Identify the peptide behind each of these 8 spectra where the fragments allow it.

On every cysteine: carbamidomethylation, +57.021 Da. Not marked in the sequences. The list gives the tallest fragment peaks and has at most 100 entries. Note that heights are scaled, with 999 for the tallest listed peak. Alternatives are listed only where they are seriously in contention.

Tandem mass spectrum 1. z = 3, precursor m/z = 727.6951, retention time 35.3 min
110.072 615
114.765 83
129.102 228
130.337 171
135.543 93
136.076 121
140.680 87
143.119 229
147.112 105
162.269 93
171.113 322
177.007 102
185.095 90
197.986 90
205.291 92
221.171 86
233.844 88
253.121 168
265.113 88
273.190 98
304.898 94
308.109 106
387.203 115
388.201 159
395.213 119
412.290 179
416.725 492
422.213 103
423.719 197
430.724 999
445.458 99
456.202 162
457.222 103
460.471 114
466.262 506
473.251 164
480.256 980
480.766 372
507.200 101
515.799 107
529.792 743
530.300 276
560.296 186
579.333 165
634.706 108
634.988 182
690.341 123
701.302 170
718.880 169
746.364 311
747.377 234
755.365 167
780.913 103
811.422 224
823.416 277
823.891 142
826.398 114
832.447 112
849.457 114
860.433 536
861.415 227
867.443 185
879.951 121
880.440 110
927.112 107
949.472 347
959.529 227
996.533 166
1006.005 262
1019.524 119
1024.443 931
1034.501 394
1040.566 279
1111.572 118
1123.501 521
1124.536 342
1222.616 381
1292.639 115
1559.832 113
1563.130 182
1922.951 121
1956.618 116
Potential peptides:
- LGISNHTHVVVYDGEHLGSF [strong, 90%]
Precursor error: -0.7 ppm
What each peak is: 110.07: immonium H; 136.08: immonium Y; 143.12: a2; 171.11: b2; 253.12: y2; 422.21: b8-NH3^2; 430.72: b8^2; 480.26: b9^2; 529.79: b10^2; 579.33: b11^2; 832.45: a8; 860.43: b8; 1006.01: y18^2; 1024.44: y9; 1034.50: y19^2; 1040.57: b10-H2O; 1123.50: y10

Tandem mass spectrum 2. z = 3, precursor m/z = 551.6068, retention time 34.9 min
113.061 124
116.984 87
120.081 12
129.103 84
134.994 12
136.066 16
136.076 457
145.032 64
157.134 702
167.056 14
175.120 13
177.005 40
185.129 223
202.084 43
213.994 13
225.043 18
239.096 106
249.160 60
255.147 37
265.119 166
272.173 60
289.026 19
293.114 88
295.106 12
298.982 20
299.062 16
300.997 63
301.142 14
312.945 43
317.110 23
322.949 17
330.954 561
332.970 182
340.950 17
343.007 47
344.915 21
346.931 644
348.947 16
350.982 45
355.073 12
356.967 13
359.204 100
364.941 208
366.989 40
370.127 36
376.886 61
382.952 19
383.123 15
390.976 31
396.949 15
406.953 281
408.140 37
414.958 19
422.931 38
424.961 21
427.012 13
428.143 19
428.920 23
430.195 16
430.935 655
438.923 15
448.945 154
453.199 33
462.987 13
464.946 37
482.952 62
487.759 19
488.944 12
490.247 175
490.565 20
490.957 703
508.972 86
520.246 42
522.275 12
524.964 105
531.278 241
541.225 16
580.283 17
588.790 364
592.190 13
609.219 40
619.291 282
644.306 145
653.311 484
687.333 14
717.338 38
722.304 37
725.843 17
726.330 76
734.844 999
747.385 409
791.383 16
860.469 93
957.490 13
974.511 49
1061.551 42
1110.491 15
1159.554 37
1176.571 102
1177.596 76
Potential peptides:
- ALYEDSNIKEMSPR [very strong, 99%]
Precursor error: +6.6 ppm
What each peak is: 136.08: immonium Y; 157.13: a2; 175.12: y1; 185.13: b2; 202.08: internal SN; 255.15: y2-NH3; 265.12: internal YE-CO; 272.17: y2; 293.11: internal YE; 301.14: y5-H2O^2; 317.11: internal DSN; 359.20: y3; 408.14: internal YED; 430.20: internal DSNI; 487.76: y8^2; 490.25: y4; 522.28: y9-H2O^2; 531.28: y9^2; 580.28: y10-NH3^2; 588.79: y10^2; 619.29: y5; 644.31: y11-H2O^2; 653.31: y11^2; 725.84: y12-H2O^2; 726.33: y12-NH3^2; 734.84: y12^2; 747.39: y6; 791.38: y13^2; 860.47: y7; 957.49: y8-NH3; 974.51: y8; 1061.55: y9; 1159.55: y10-NH3; 1176.57: y10

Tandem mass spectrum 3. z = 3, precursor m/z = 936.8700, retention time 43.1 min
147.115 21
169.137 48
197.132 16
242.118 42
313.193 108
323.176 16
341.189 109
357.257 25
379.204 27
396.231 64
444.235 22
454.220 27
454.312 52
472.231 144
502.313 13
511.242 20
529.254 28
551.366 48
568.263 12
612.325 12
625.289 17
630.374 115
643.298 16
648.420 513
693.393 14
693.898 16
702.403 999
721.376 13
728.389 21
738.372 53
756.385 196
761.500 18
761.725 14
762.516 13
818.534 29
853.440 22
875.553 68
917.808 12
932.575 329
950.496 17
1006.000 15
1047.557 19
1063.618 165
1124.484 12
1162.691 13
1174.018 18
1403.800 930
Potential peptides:
- (+42.01)-KPAKPQPKMKTKSGPVMGGGLPPPPIK [strong, 90%]
Precursor error: -1.3 ppm
What each peak is: 147.12: y1; 169.14: internal PV-CO; 197.13: internal PV; 242.12: internal SGP; 323.18: internal PQP; 341.19: internal SGPV; 357.26: y3; 454.31: y4; 502.31: internal PPPPI; 551.37: y5; 630.37: y13^2; 648.42: y6; 693.39: y15-H2O^2; 693.90: y15-H2O^2 13C; 702.40: y15^2; 761.50: y7; 818.53: y8; 875.55: y9; 932.58: y10; 1063.62: y11; 1162.69: y12; 1403.80: y15

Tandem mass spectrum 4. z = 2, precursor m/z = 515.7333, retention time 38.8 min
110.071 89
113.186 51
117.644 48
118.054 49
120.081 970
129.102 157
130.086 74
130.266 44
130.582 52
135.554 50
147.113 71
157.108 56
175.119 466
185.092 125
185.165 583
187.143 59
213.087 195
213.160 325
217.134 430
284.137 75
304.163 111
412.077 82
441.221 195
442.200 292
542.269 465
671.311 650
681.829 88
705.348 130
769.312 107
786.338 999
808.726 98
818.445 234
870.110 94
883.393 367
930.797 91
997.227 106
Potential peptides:
- FPDETHER [very strong, 99%]
Precursor error: +0.5 ppm
What each peak is: 110.07: immonium H; 120.08: immonium F; 157.11: y1-H2O; 175.12: y1; 185.09: internal PD-CO; 213.09: internal PD; 217.13: a2; 304.16: y2; 441.22: y3; 442.20: y7^2; 542.27: y4; 671.31: y5; 769.31: y6-NH3; 786.34: y6; 883.39: y7

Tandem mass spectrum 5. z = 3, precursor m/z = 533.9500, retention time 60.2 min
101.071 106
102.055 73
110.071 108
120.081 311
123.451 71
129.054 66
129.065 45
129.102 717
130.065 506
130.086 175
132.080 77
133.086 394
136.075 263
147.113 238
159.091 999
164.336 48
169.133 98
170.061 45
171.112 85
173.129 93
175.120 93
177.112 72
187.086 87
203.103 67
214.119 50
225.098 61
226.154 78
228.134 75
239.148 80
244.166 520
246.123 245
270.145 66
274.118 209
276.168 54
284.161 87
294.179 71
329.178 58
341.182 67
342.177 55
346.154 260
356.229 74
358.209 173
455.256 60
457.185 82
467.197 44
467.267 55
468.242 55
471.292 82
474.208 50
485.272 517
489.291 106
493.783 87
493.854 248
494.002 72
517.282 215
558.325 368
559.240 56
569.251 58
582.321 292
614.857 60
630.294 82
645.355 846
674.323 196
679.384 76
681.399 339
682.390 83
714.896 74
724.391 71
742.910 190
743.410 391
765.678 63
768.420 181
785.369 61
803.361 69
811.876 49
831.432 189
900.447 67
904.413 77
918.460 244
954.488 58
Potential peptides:
- KNLEPVSWSSLNPK via the M+1 peak [strong, 90%]
What each peak is: 102.06: immonium E; 129.10: y1-H2O; 130.09: y1-NH3; 147.11: y1; 159.09: immonium W; 226.15: y2-H2O; 228.13: internal NL; 244.17: y2; 246.12: internal SW-CO; 274.12: internal SW; 284.16: internal PVS; 341.18: y3-NH3; 356.23: b3; 358.21: y3; 467.27: b4-H2O; 468.24: b4-NH3; 471.29: y4; 485.27: b4; 558.33: y5; 582.32: b5; 645.36: y6; 681.40: b6; 768.42: b7; 831.43: y7; 900.45: y8-H2O; 918.46: y8; 954.49: b8

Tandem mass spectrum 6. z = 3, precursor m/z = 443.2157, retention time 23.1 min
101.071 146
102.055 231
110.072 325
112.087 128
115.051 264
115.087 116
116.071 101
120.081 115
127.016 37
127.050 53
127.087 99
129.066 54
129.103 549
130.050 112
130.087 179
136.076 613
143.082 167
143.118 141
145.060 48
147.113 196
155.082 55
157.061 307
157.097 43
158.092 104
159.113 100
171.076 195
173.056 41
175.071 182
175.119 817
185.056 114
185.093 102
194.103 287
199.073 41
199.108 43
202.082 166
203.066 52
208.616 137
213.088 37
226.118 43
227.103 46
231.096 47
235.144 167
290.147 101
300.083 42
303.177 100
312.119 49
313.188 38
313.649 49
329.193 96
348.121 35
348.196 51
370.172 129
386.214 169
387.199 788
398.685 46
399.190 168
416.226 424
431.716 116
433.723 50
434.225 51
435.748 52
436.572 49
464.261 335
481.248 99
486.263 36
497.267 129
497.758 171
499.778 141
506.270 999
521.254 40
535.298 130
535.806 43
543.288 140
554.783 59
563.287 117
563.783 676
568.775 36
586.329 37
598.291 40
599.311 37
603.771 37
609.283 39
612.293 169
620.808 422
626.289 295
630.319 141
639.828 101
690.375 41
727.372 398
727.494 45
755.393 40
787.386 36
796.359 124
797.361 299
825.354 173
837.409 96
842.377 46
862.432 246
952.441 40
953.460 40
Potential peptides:
- SNN(+0.98)QRPSGVPDR [very strong, 98%]
Precursor error: -1.8 ppm
What each peak is: 101.07: immonium Q; 112.09: immonium R-NH3; 158.09: y1-NH3; 175.12: y1; 185.06: b2-NH3; 194.10: y3^2; 202.08: b2; 290.15: y2; 300.08: b3-NH3; 370.17: y3-NH3; 387.20: y3; 433.72: y8-NH3^2; 434.23: y8-NH3^2 13C; 486.26: y4; 497.27: y9-H2O^2; 497.76: y9-NH3^2; 506.27: y9^2; 543.29: y5; 554.78: y10-H2O^2; 563.78: y10^2; 612.29: y11-NH3^2; 620.81: y11^2; 630.32: y6; 727.37: y7; 825.35: b8-NH3; 842.38: b8

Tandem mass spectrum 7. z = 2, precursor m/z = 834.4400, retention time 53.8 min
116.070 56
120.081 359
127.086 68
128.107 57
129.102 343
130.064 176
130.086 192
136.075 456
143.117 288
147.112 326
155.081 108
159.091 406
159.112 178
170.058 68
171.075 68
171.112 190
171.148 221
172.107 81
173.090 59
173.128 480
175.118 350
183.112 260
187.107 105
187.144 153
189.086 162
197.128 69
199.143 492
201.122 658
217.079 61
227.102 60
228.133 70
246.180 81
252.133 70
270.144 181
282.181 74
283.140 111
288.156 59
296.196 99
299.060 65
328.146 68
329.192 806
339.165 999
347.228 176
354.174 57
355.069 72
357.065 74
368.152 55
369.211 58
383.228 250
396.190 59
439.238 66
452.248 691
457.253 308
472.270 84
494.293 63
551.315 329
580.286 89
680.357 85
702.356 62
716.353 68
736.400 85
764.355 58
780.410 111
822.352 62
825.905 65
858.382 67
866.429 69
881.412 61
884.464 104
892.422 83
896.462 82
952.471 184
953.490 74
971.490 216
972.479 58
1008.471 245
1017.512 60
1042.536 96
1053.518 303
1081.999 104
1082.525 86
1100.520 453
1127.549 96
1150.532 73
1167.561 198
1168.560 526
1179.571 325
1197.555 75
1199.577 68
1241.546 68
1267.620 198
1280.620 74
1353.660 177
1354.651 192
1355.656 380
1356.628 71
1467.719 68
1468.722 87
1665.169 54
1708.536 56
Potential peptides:
- VTISVDTSKNQFSLK via the M+1 peak [weak, 55%]
- VTISVDTSKN(+0.98)QFSLK [very weak, 20%]
- VTISVDTSKNQ(+0.98)FSLK [very weak, 15%]
What each peak is under the best match: 120.08: immonium F; 129.10: y1-H2O; 130.09: y1-NH3; 147.11: y1; 173.13: a2; 183.11: b2-H2O; 201.12: b2; 296.20: b3-H2O; 347.23: y3; 383.23: b4-H2O; 457.25: b9-H2O^2; 494.29: y4; 736.40: y6

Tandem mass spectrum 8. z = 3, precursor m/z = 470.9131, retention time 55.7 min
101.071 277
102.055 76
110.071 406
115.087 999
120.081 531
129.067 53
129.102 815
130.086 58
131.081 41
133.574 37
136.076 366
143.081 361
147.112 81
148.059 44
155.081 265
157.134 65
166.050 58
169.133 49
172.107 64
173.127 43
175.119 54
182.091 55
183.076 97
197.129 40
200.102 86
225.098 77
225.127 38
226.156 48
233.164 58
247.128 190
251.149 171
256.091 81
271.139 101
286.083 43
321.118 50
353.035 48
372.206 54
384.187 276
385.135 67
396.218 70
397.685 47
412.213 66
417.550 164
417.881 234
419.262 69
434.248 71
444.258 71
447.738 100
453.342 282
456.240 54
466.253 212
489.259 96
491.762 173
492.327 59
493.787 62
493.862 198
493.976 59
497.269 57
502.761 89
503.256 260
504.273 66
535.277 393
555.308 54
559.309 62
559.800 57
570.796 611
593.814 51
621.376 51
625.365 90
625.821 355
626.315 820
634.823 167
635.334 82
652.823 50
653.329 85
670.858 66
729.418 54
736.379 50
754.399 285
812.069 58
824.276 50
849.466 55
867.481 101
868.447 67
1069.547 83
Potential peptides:
- AAQASDLEKIHLD [very strong, 99%]
Precursor error: +1.7 ppm
What each peak is: 101.07: immonium Q; 102.06: immonium E; 110.07: immonium H; 115.09: a2; 143.08: b2; 172.11: internal AQ-CO; 200.10: internal AQ; 247.13: y2; 251.15: internal IH; 271.14: b3; 384.19: y3; 434.25: y7^2; 491.76: y8^2; 492.33: internal KIHL; 497.27: y4; 535.28: y9^2; 570.80: y10^2; 625.37: y5; 625.82: y11-H2O^2; 626.32: y11-NH3^2; 634.82: y11^2; 754.40: y6; 867.48: y7; 1069.55: y9

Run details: This one is from Homo sapiens. Fragmented by HCD.